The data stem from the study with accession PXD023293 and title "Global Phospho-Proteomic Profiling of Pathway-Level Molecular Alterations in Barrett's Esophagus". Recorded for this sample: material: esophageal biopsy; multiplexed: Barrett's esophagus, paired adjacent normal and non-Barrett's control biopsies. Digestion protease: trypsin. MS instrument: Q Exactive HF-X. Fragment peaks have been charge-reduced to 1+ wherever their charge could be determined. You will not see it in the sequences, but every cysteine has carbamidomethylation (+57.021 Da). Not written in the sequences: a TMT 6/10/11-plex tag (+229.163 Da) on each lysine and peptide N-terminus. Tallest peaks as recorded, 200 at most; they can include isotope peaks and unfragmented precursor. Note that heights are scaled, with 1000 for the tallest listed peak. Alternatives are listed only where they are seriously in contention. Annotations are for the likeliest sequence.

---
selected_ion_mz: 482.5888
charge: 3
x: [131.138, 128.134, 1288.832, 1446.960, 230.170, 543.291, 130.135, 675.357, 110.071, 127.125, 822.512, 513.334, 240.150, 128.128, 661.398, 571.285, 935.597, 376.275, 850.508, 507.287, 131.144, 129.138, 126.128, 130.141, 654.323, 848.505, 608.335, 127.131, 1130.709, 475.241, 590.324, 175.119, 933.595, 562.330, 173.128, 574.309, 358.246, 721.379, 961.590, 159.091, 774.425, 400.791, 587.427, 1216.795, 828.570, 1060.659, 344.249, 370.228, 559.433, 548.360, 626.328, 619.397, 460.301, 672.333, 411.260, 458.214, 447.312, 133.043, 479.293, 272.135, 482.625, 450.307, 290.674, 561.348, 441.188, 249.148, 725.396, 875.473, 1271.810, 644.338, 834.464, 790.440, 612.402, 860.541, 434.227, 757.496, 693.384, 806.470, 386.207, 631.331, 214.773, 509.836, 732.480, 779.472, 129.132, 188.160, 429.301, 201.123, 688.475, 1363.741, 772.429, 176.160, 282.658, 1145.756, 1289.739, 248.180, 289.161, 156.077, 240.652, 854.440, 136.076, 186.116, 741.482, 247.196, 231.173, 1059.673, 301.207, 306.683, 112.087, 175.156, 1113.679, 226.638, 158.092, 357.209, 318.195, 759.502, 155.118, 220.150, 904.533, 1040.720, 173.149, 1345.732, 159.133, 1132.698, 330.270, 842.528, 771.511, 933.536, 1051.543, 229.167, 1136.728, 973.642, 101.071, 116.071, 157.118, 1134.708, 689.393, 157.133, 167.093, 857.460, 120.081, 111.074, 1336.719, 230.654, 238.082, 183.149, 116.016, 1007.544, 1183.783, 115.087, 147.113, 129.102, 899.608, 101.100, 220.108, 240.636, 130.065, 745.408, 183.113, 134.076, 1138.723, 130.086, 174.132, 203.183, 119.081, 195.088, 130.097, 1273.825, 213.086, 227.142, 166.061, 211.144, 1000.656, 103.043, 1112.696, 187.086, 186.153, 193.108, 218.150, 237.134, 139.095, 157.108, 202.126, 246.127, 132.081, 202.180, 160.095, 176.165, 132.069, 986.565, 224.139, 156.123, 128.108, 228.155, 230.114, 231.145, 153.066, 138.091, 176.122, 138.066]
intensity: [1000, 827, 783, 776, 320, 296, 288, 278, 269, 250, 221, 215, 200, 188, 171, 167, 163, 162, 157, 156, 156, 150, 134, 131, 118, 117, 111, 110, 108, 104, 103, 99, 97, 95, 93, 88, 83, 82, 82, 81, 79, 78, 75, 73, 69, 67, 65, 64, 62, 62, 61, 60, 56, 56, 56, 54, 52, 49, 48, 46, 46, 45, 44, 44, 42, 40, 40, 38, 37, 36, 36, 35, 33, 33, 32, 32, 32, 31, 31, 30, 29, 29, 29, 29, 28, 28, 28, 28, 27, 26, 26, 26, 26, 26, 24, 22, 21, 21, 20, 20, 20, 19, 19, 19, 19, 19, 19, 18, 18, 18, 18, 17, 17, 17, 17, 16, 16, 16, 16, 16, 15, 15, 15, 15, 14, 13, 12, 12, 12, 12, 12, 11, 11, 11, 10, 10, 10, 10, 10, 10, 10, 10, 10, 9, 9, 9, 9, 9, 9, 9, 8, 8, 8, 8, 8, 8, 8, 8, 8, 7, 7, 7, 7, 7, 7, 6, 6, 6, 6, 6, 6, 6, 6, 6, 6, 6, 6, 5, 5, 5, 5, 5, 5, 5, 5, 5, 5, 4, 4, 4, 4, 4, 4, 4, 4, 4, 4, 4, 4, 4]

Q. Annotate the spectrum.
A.
110.07 → immonium H
111.07 → immonium H 13C
112.09 → immonium R-NH3
126.13 → reporter ion
127.13 → reporter ion
127.13 → reporter ion
128.13 → reporter ion
128.13 → reporter ion
129.13 → reporter ion
129.14 → reporter ion
130.14 → reporter ion
130.14 → reporter ion
131.14 → reporter ion
131.14 → reporter ion
157.11 → y1-H2O
158.09 → y1-NH3
159.09 → immonium W
160.10 → immonium W 13C
175.12 → y1
176.12 → y1 13C
230.17 → intact tag
231.17 → intact tag 13C
272.14 → y2-NH3
289.16 → y2
370.23 → b2-CH4SO
386.21 → b5^2
434.23 → b2
458.21 → y3-NH3
475.24 → y3
507.29 → b3-CH4SO
543.29 → a3
571.29 → b3
574.31 → y4
608.34 → b4-CH4SO
644.34 → a4
654.32 → b4-H2O
672.33 → b4
675.36 → y5
774.43 → y6
854.44 → b6-H2O
857.46 → y7-H2O
875.47 → y7
1051.54 → y9-H2O

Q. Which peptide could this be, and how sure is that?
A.
- M(ox)GHTVTVWNR [secure]

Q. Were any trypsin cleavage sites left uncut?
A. None.